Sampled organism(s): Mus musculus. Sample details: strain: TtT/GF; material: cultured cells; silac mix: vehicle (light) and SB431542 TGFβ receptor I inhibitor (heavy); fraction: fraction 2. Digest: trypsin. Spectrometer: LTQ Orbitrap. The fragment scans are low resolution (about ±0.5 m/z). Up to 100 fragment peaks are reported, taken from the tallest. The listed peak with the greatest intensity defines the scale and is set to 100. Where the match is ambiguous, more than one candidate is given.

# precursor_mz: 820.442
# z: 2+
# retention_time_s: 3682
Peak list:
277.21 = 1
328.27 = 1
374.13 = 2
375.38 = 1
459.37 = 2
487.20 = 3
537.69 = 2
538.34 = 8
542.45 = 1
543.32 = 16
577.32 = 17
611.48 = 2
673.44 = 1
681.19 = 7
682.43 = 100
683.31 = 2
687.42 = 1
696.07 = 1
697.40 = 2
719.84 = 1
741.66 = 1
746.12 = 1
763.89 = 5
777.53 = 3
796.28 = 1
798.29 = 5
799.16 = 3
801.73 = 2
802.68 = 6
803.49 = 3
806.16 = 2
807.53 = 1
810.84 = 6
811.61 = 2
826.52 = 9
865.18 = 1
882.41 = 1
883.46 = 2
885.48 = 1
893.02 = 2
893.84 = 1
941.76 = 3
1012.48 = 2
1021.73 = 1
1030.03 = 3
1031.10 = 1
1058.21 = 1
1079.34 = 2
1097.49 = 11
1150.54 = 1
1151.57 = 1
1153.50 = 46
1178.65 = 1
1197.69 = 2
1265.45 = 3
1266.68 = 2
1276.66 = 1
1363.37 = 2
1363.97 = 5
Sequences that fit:
- IYPLPDDPSVPAPPR[+6.0201] [99%]
Modified residues: a heavy SILAC label on R15 | Molecular formula: C70[13C]6H116N18O22 | Theoretical neutral mass: 1638.8713 Da | Share of listed intensity explained: 69% | Cleavages seen: 6 of 14 | Protein: Myoferlin (Myof, Q69ZN7) | Location: 1513-1527
What each peak is: 487.20 -> b(4), 543.32 -> y(5), 577.32 -> y(11)^2, 681.19 -> b(6)-H2O, 682.43 -> y(13)^2, 763.89 -> y(14)^2, 826.52 -> y(8), 883.46 -> a(8), 1079.34 -> b(10)-H2O, 1097.49 -> b(10), 1153.50 -> y(11), 1265.45 -> b(12)